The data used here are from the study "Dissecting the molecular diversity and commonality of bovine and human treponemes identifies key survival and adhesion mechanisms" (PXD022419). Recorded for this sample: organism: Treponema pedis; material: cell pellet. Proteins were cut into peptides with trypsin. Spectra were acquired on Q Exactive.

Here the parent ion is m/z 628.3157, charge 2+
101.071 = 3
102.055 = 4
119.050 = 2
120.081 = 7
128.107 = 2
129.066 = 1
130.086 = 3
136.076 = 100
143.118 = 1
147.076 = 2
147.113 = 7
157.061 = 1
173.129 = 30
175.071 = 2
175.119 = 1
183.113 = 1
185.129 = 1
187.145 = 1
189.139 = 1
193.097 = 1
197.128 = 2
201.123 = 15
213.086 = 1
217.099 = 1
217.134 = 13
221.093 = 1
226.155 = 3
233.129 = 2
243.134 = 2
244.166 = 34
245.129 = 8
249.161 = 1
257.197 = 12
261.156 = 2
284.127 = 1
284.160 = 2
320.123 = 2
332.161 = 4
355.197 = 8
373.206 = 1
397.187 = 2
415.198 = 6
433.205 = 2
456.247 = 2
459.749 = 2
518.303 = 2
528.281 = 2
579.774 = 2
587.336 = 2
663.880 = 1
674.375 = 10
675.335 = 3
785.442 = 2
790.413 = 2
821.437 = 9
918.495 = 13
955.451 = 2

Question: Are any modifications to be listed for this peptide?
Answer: Negative.

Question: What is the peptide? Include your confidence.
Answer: SSYPFSTIEPK, probability 0.99

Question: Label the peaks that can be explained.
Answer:
| m/z | ion |
|---|---|
| 102.055 | Imm-E |
| 120.081 | Imm-F |
| 130.086 | y1-NH3 |
| 136.076 | Imm-Y |
| 147.076 | a2 |
| 147.113 | y1 |
| 157.061 | b2-H2O |
| 175.071 | b2 |
| 217.134 | int(PF-CO) |
| 226.155 | y2-H2O |
| 243.134 | int(IE) |
| 244.166 | y2 |
| 245.129 | int(PF) |
| 320.123 | b3-H2O |
| 332.161 | int(PFS) |
| 355.197 | y3-H2O |
| 373.206 | y3 |
| 433.205 | int(PFST) |
| 459.749 | y8 2+ |
| 587.336 | y5 |
| 674.375 | y6 |
| 675.335 | int(PFSTIE) |
| 821.437 | y7 |
| 918.495 | y8 |

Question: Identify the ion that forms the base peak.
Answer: mz=136.076; ion=Imm-Y; description=the immonium ion of tyrosine